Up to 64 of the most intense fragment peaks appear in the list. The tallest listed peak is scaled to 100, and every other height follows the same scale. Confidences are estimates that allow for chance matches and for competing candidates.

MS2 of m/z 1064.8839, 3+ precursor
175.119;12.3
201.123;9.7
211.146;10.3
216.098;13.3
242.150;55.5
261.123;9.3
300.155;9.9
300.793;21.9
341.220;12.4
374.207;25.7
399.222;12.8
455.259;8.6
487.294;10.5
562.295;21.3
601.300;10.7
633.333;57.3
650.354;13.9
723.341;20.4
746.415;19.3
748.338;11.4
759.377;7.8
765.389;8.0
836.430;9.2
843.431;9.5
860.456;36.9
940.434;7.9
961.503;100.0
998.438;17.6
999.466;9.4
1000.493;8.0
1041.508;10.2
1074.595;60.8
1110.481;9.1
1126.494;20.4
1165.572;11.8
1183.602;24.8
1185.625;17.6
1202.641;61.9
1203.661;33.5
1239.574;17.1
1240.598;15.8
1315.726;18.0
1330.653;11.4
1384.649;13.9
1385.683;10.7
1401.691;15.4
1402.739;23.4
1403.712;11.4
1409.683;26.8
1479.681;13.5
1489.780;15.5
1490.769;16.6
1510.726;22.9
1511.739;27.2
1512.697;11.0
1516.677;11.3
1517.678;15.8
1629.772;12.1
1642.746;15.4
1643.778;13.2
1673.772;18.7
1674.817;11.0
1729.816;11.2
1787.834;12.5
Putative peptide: LDKFAAEH(+57.02)TIFASNTSSLQITNIANATTR (0.40); LDK(+57.02)FAAEHTIFASNTSSLQITNIANATTR (0.35)
Positional isomers that this scan does not fully resolve.
Ions assigned, assuming the first: 961.503 y9; 1202.641 y11; 1074.595 y10; 633.333 y6; 242.150 internal LQ; 860.456 y8; 1409.683 y26-H2O++; 1183.602 b10; 1402.739 y13; 562.295 y5; 746.415 y7; 1315.726 y12; 1185.625 y11-NH3; 1489.780 y14; 1401.691 b12; 216.098 internal NT; 175.119 y1; 1330.653 b11; 201.123 a2; 843.431 y8-NH3

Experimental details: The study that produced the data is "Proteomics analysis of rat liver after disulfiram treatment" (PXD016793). Species: Rattus norvegicus. Experimental condition: strain: Sprague-Dawley; material: liver; treatment: disulfiram; dose: 100 mg/kg body weight; medium: standard diet; time: 12 weeks. Proteins were proteolysed with trypsin. Mass spectrometer: Q Exactive. Fragmentation method: HCD.